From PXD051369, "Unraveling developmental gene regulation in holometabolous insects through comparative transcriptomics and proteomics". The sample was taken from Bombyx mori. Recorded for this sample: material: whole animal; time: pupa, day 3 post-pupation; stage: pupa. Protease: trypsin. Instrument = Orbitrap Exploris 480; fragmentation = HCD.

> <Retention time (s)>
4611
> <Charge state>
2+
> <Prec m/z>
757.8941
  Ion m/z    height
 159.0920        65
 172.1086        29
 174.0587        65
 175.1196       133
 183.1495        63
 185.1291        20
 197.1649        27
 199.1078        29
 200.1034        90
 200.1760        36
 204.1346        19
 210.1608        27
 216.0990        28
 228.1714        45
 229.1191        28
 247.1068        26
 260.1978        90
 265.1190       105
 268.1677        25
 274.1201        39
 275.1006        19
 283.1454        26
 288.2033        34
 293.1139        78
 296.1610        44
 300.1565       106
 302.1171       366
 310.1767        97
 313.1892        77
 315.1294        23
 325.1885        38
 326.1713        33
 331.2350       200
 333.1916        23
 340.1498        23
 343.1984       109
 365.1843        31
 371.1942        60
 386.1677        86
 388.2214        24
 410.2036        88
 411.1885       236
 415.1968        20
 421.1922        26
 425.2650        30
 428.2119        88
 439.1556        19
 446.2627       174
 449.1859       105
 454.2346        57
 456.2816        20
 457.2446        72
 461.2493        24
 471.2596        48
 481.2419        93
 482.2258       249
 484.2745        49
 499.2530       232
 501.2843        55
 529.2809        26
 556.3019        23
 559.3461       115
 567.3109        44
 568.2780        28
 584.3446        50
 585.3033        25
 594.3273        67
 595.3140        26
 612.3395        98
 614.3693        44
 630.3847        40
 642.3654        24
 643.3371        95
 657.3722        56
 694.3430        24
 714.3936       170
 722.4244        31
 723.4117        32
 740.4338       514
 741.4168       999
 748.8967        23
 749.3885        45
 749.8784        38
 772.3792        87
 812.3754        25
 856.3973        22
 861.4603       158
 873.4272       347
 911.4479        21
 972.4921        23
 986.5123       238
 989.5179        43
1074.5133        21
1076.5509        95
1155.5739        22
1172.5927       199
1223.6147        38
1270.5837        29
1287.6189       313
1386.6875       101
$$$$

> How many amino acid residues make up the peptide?
It has 12 residues.

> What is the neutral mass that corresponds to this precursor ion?
Neutral mass: 1513.774 Da; formula: (m/z − 1.00728) × 2.

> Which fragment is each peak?
immonium W at 159.09, y1 at 175.12, a2 at 200.18, b2-H2O at 210.16, b2 at 228.17, y2 at 288.20, b3-H2O at 325.19, b3-NH3 at 326.17, b3 at 343.20, int. DWL at 415.20, y3 at 425.27, a4 at 501.28, b4 at 529.28, y4 at 556.30, a5 at 614.37, b5 at 642.37, y5 at 643.34, precursor-H2O++ at 748.90, precursor-NH3++ at 749.39, y6 at 772.38, y7-NH3 at 856.40, y7 at 873.43, y8 at 986.51, y9-NH3 at 1155.57, y9 at 1172.59, y10-NH3 at 1270.58, y10 at 1287.62, y11 at 1386.69

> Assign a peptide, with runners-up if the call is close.
KVDWLTESMHLR
Confidence in the match: 0.99

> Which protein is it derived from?
Eukaryotic initiation factor 4A (692781, Q1HPW2), residues 298 to 309.